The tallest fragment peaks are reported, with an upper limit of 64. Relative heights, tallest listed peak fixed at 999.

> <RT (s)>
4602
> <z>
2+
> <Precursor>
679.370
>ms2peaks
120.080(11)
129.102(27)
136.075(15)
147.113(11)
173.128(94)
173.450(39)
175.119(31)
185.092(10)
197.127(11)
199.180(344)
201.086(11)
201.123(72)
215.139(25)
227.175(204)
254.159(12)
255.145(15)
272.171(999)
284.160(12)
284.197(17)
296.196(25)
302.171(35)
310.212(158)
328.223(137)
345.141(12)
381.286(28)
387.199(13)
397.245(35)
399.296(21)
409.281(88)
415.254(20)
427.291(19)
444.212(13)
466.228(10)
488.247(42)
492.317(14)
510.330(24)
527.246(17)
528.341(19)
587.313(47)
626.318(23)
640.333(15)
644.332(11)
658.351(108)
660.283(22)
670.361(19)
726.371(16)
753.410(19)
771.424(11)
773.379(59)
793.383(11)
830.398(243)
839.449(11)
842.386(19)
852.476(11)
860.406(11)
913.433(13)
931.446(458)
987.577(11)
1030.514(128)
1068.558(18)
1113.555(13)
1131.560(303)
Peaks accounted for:
272.17 y(2)
931.45 y(9)
199.18 a(2)
1131.56 y(11)
830.40 y(8)
227.18 b(2)
310.21 b(3)-18
328.22 b(3)
1030.51 y(10)
658.35 y(6)
173.13 int. TV-28
409.28 b(4)-18
201.12 int. TV
773.38 y(7)
587.31 y(5)
488.25 y(4)
302.17 int. TVT
175.12 y(1)
215.14 int. IT
510.33 b(5)-18
399.30 a(4)
415.25 int. ITVT
528.34 b(5)
670.36 precursor-18^2
753.41 b(8)-18
427.29 b(4)
1068.56 b(11)-18
255.15 y(2)-17
1113.56 y(11)-18
387.20 y(3)
913.43 y(9)-18
254.16 y(2)-18
345.14 int. TGDA
284.16 int. TVT-18
771.42 b(8)
197.13 int. IT-18
852.48 b(9)-18
466.23 y(9)^2
First choice: IITVTGDAVTDPR
Certainty: almost certain
PTMs: none
Monoisotopic mass: 1356.7249 Da
Bond coverage: 11 of 12
Neutral mass: 1356.725 Da

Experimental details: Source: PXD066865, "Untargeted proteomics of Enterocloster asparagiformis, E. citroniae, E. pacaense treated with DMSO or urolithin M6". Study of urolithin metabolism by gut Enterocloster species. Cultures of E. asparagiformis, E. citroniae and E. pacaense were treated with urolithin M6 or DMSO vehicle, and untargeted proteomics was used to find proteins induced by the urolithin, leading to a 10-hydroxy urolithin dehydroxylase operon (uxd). Sample details: material: cell lysate; treatment: vehicle (DMSO); time: 4 h. Digestion was done with trypsin. The mass spectrometer used for acquisition was Orbitrap Fusion.